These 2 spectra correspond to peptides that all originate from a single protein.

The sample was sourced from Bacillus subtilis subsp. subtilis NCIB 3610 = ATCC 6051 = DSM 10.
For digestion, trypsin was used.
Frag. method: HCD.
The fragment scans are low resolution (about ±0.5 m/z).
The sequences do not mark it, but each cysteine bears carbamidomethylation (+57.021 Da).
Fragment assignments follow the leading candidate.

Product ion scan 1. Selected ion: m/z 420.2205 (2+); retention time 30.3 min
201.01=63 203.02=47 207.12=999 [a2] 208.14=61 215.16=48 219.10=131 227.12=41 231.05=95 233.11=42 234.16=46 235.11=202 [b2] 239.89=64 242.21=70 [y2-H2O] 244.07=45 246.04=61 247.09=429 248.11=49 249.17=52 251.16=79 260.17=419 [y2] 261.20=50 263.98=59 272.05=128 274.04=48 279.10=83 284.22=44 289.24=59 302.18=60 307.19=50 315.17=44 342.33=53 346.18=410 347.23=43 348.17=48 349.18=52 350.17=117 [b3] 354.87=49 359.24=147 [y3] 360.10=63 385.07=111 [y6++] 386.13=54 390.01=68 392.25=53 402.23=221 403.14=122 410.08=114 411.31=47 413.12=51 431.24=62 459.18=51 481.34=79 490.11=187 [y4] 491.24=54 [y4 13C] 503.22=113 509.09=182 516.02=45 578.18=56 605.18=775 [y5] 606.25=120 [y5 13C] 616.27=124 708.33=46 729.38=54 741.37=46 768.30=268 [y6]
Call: AYDMVIK (0.99)

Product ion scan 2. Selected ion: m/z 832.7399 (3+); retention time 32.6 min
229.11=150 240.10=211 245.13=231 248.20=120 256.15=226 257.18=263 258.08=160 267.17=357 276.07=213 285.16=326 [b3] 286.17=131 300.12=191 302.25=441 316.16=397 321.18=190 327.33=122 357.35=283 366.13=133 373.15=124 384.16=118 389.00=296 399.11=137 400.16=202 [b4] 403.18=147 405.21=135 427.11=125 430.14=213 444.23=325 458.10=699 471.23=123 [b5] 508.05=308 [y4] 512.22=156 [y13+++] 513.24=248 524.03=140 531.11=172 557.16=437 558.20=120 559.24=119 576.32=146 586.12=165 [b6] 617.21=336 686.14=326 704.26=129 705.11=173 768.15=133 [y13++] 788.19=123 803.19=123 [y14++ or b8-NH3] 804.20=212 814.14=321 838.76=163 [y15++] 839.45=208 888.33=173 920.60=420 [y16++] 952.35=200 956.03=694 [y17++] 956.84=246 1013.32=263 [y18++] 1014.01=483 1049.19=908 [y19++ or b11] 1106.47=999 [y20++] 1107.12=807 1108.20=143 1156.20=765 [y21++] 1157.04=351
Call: GKVDADAYAASRPEEAEVEAVYR (0.99)

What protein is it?
Allantoinase (allB, O32137).

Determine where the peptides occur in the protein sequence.
AYDMVIK (2-8), GKVDADAYAASRPEEAEVEAVYR (201-223).

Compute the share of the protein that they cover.
The protein has 446 residues and they cover 30 of them (7%).